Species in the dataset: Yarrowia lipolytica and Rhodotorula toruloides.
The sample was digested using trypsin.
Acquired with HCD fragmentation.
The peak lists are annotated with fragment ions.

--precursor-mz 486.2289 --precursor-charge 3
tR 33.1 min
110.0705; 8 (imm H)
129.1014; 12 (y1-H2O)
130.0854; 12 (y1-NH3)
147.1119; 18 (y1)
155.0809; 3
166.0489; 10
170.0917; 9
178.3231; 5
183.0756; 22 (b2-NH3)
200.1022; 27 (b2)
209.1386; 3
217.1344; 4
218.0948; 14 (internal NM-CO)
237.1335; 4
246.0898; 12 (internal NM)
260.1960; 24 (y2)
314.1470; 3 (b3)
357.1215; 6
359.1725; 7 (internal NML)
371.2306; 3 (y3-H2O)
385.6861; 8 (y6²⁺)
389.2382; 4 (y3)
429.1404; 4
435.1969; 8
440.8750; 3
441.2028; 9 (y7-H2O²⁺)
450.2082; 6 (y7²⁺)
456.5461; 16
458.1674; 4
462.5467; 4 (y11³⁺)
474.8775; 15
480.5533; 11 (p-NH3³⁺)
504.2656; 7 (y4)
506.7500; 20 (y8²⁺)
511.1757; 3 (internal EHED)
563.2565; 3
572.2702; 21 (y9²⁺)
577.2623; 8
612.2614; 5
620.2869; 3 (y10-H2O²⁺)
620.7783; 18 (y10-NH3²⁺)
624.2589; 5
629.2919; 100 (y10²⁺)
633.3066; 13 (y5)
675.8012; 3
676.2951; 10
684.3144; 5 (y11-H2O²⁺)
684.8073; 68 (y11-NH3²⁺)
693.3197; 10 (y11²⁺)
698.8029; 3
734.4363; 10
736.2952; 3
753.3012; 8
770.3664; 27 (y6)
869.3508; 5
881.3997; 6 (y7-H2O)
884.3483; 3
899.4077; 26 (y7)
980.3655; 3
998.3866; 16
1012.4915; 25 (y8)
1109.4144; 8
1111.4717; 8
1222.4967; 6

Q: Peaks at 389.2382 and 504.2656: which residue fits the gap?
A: The separation is 115.0274, consistent with aspartate (D) at residue mass 115.0269.

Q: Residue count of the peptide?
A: Its length is 12 residues.

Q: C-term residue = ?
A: K (lysine).

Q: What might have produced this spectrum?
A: AQNMLEHEDEIK
P(correct): 99%
Alternatives: nothing close